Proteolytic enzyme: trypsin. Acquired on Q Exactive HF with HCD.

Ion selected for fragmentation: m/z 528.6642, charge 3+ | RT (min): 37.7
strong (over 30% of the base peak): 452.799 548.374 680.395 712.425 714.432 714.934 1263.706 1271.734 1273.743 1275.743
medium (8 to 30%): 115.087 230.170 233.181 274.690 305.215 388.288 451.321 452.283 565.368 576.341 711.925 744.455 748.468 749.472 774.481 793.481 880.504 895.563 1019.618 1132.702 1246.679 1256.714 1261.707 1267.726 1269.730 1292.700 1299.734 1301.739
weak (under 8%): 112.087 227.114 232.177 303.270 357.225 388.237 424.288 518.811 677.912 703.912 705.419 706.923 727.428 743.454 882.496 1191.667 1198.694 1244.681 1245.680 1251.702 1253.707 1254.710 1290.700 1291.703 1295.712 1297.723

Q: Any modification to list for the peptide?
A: Affirmative: a TMTpro tag on the N-terminus and a TMTpro tag on K8.

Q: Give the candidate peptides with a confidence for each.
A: [+304.2071]-FLDISRPK[+304.2071] (0.99)

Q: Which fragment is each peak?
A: 451.321 [y1] | 548.374 [y2] | 274.690 [y2²⁺] | 452.799 [y5²⁺] | 1019.618 [y6] | 1132.702 [y7] | 452.283 [b1] | 565.368 [b2] | 680.395 [b3] | 793.481 [b4] | 880.504 [b5] | 518.811 [b6²⁺] | 774.481 [y4-NH3] | 424.288 [a1] | 357.225 [internal ISR] | 112.087 [immonium R-NH3] | 305.215 [intact tag]